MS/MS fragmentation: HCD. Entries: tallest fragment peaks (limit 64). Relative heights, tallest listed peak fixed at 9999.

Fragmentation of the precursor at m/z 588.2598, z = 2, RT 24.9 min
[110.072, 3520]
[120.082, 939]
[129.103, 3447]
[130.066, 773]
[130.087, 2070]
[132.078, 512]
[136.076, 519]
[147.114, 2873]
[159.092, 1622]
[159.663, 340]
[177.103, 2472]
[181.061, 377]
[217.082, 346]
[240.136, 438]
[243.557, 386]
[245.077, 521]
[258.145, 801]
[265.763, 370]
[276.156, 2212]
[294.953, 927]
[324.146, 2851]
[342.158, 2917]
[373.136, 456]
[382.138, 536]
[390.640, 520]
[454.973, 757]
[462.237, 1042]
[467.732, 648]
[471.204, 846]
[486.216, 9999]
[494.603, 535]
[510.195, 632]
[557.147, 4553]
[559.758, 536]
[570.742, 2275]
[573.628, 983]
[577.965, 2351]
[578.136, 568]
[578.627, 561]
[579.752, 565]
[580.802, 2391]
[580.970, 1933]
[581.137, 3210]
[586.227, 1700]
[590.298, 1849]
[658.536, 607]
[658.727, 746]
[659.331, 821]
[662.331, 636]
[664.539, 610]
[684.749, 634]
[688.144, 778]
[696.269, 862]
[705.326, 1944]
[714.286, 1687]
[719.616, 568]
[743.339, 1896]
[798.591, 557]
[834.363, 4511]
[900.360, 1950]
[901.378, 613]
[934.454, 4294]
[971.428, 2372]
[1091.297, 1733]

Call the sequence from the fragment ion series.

In neutral form, the 2+ precursor at m/z 588.2598 has a mass of 1174.505 Da.

y series read C-terminus first; origin at water plus a proton (19.018):
y1 147.114: +128.096 = K
y2 276.156: +129.042 = E
y3 462.237: +186.081 = W
y4 590.298: +128.061 = Q
y5 705.326: +115.028 = D
y6 834.363: +129.037 = E
y7 971.428: +137.065 = H
Step from the last y ion to MH+: 204.08 = a gap (could be F + G, in either order)

Series: b; read from: N-terminus; start: a proton (1.007):
b 342.158: +341.151 = a gap, not read here
b 471.204: +129.046 = E
b 586.227: +115.023 = D
b 714.286: +128.059 = Q
b 900.360: +186.074 = W
From the last b ion to the whole peptide (MH+, less water): 257.14 = a gap (could be E + K, or R + T, in either order)

Reading, N- to C-terminus: [204.08 Da]HEDQWEK (unresolved stretches are given as masses).

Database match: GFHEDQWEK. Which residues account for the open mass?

Gap 204.08 -> GF (204.090)
The whole peptide comes to 1174.504 Da, against 1174.505 measured.

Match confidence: 0.99
Identified fragments: y1 = 147.114 | y2 = 276.156 | y3 = 462.237 | y4 = 590.298 | y5 = 705.326 | y6 = 834.363 | y7 = 971.428 | y7++ = 486.216 | y8++ = 559.758 | b3 = 342.158 | b4 = 471.204 | b5 = 586.227 | b6 = 714.286 | b7 = 900.360 | y1-H2O = 129.103 | y1-NH3 = 130.087 | y2-H2O = 258.145 | b3-H2O = 324.146 | b6-H2O = 696.269 | a2 = 177.103 | prec-NH3++ = 579.752 | int. ED-CO = 217.082 | int. ED = 245.077 | int. EDQ = 373.136 | int. HED = 382.138 | int. HEDQ = 510.195 | immonium H = 110.072 | immonium F = 120.082 | immonium W = 159.092